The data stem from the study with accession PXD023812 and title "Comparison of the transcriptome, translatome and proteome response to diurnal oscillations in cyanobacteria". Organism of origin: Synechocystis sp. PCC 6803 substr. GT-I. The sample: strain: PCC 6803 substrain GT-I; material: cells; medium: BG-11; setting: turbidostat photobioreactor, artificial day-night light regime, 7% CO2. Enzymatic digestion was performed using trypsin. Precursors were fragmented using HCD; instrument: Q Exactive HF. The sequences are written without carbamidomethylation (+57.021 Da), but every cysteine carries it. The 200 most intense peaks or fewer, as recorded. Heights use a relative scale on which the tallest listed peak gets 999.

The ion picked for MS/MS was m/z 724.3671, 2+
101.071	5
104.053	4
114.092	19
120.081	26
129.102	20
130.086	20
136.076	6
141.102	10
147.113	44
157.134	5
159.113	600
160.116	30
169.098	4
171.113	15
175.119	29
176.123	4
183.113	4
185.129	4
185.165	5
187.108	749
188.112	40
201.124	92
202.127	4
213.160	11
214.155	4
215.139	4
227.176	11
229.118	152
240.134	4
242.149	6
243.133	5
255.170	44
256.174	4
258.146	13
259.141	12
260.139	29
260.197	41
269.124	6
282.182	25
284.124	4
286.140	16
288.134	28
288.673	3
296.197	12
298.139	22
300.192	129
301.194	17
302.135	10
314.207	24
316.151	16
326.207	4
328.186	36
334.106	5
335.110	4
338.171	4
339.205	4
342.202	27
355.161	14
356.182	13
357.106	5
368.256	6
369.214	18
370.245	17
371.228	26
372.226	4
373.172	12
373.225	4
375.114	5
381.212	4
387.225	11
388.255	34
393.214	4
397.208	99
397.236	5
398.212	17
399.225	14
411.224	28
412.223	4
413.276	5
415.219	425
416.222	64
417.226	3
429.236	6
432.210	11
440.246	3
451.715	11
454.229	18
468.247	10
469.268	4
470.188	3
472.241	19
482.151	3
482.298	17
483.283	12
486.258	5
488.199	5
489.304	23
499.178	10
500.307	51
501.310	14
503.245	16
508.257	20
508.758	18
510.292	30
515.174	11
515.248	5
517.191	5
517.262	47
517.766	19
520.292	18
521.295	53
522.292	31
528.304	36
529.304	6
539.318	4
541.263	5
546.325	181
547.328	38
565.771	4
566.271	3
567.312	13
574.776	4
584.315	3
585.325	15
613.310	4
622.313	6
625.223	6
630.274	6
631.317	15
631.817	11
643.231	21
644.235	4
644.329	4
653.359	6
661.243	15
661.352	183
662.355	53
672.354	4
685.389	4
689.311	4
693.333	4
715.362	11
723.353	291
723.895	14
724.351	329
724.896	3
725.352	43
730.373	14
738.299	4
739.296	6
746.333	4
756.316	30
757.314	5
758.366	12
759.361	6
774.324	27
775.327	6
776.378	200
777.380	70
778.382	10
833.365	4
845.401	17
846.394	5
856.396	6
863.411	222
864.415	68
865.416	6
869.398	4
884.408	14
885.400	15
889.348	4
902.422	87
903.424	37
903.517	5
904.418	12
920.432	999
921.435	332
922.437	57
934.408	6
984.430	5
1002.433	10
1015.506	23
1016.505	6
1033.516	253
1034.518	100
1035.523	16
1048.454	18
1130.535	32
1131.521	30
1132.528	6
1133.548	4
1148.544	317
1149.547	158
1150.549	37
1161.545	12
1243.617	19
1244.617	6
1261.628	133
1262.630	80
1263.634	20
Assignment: SVLDIGSN[Deamidated]DGTQLK
Chance of being right: 0.99
Modifications: deamidation on N8; Elemental formula: C60H102N16O25; Precursor error: -0.4 ppm; Cleavages seen: 12 of 13
Fragment ions:
Imm-Q 101.071
y(1)-H2O 129.102
y(1)-NH3 130.086
y(1) 147.113
a(2) 159.113
a(2) M+1 160.116
b(2)-H2O 169.098
int. IG 171.113
int. VL-CO 185.165
b(2) 187.108
b(2) M+1 188.112
int. LD-CO 201.124
int. LD-CO M+1 202.127
int. VL 213.160
int. QL-CO 214.155
int. LD 229.118
int. IGS-H2O 240.134
int. QL 242.149
int. IGS 258.146
y(2) 260.197
b(3)-H2O 282.182
int. DIG 286.140
b(3) 300.192
b(3) M+1 301.194
int. VLD 328.186
int. LDI 342.202
y(3)-H2O 370.245
y(3)-NH3 371.228
int. DIGS 373.172
int. GSN[Deamidated]D 375.114
a(4) 387.225
y(3) 388.255
b(4)-H2O 397.208
b(4)-H2O M+1 398.212
int. LDIG 399.225
b(4) 415.219
b(4) M+1 416.222
b(4) M+2 417.226
y(8) 2+ 432.210
y(9)-H2O 2+ 451.715
y(4) 489.304
a(5) 500.307
a(5) M+1 501.310
y(10)-H2O 2+ 508.257
y(10)-H2O 2+ M+1 508.758
b(5)-H2O 510.292
y(10) 2+ 517.262
y(10) 2+ M+1 517.766
b(5) 528.304
b(5) M+1 529.304
y(5) 546.325
y(5) M+1 547.328
y(11)-H2O 2+ 565.771
y(11)-H2O 2+ M+1 566.271
b(6)-H2O 567.312
y(11) 2+ 574.776
b(6) 585.325
y(12)-H2O 2+ 622.313
y(12) 2+ 631.317
y(12) 2+ M+1 631.817
y(6)-NH3 644.329
y(6) 661.352
y(6) M+1 662.355
b(7) 672.354
precursor-H2O 2+ 715.362
y(7)-H2O 758.366
y(7) 776.378
y(7) M+1 777.380
y(7) M+2 778.382
y(8)-H2O 845.401
y(8) 863.411
y(8) M+1 864.415
y(8) M+2 865.416
b(9)-H2O 884.408
y(9) 920.432
y(9) M+1 921.435
y(9) M+2 922.437
y(10)-H2O 1015.506
y(10)-H2O M+1 1016.505
y(10) 1033.516
y(10) M+1 1034.518
y(10) M+2 1035.523
y(11)-H2O 1130.535
y(11)-NH3 1131.521
y(11)-NH3 M+1 1132.528
y(11) 1148.544
y(11) M+1 1149.547
y(11) M+2 1150.549
y(12)-H2O 1243.617
y(12)-H2O M+1 1244.617
y(12) 1261.628
y(12) M+1 1262.630
y(12) M+2 1263.634